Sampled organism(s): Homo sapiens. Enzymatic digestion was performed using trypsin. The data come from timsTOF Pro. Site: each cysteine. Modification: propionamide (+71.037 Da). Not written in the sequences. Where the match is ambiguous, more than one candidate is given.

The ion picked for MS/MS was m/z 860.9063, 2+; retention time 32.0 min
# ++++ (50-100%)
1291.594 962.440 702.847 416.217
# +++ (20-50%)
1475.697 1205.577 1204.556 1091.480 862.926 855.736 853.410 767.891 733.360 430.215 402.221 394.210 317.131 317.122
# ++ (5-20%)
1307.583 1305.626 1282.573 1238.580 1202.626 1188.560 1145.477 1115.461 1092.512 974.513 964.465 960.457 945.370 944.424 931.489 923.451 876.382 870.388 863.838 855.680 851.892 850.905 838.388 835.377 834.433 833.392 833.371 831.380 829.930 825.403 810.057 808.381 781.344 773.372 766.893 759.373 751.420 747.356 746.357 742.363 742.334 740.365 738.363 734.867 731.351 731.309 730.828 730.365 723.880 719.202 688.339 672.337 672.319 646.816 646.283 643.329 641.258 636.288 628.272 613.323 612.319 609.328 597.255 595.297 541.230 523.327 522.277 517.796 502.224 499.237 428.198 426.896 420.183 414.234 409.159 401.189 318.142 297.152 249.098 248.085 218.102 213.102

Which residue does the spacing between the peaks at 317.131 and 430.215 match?
Here the gap is 113.084, a match for leucine or isoleucine (L/I) with its residue mass of 113.084.

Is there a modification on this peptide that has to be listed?
No modification to report.

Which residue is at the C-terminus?
Lysine, written K.

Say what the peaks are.
317.13 is b3+, 402.22 is a4+, 416.22 is y4+, 430.22 is b4+, 499.24 is b5-H2O+, 612.32 is b6-H2O+, 702.85 is y12++, 738.36 is y13++, 746.36 is y6+, 759.37 is b7+, 833.39 is y7+, 851.89 is parent-H2O++, 870.39 is b8-H2O+, 944.42 is y8-H2O+, 962.44 is y8+, 1091.48 is y9+, 1204.56 is y10+, 1291.59 is y11+, 1475.70 is y13+

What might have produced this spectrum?
ACALSIEESCRPGDK
ID confidence: 0.99

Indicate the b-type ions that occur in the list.
b3, b4 and b7.

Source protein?
Succinate dehydrogenase [ubiquinone] flavoprotein subunit, mitochondrial (SDHA, P31040), residues 466 to 480.

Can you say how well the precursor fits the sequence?
Taking 860.9033 as the calculated m/z, the error equals +3.5 ppm.